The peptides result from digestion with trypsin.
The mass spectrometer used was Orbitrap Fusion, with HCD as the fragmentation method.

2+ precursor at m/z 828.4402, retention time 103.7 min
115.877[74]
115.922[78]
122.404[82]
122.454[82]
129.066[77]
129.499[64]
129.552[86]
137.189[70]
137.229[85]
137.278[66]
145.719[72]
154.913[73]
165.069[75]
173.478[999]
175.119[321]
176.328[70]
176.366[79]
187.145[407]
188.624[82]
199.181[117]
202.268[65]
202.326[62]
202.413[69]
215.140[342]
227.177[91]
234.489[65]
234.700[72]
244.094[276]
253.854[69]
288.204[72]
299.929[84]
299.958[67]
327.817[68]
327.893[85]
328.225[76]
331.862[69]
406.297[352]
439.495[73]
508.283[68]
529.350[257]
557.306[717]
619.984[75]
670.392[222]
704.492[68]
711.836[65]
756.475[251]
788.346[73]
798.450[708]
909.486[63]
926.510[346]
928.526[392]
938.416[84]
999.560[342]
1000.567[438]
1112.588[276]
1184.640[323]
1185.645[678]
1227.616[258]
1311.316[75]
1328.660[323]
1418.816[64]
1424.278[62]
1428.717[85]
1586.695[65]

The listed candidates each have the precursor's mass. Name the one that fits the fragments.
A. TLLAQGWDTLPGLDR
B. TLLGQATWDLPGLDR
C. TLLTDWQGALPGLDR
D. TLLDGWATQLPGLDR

Select C (TLLTDWQGALPGLDR). For the b and y ions, the match counts are 6 for A, 6 for B, 10 for C and 7 for D.

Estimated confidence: 99%
Labelled peaks: 557.306 y5 | 798.450 y8 | 187.145 a2 | 926.510 y9 | 215.140 b2 | 1328.660 y12 | 175.119 y1 | 1112.588 y10 | 1227.616 y11 | 670.392 y6 | 328.225 b3 | 909.486 y9-NH3
Probably mixed in: LLDQGQAGDNIGALLR [z=2] - 227.177 b2 | 288.204 y2 | 529.350 y5 | 756.475 y7 | 928.526 y9 | 999.560 y10 | 1184.640 y12